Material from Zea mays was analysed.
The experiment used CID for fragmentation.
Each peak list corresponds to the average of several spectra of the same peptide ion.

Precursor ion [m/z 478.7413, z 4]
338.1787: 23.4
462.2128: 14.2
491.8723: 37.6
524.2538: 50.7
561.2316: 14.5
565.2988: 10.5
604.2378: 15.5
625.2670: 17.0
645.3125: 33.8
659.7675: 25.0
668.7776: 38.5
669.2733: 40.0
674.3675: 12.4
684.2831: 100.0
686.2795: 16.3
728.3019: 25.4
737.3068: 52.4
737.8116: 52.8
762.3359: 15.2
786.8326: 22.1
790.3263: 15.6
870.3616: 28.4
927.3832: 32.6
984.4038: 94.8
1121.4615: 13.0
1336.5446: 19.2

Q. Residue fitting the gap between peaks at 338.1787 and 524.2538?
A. Observed 186.0751, residue mass 186.0793, matched to tryptophan (W).

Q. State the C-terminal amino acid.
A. R = arginine.

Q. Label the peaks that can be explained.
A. {"y2 +YR": 338.18, "y3 +W": 524.25, "y4 +C[Carbamidomethyl]": 684.28, "y5 +W": 870.36, "y6 +G": 927.38, "y7 +G": 984.40, "y8 +H": 1121.46, "y8(2+)": 561.23, "y11 +GTG": 1336.54, "y11(2+)": 668.78, "y12(2+) +H": 737.31, "y12(3+)": 491.87, "y13(2+) +V": 786.83, "y11-H2O(2+)": 659.77, "y12-H2O(2+)": 728.30, "y11(2+) 13C": 669.27, "y12(2+) 13C": 737.81}

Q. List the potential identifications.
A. IILVHGTGHGGWC[Carbamidomethyl]WYR, firm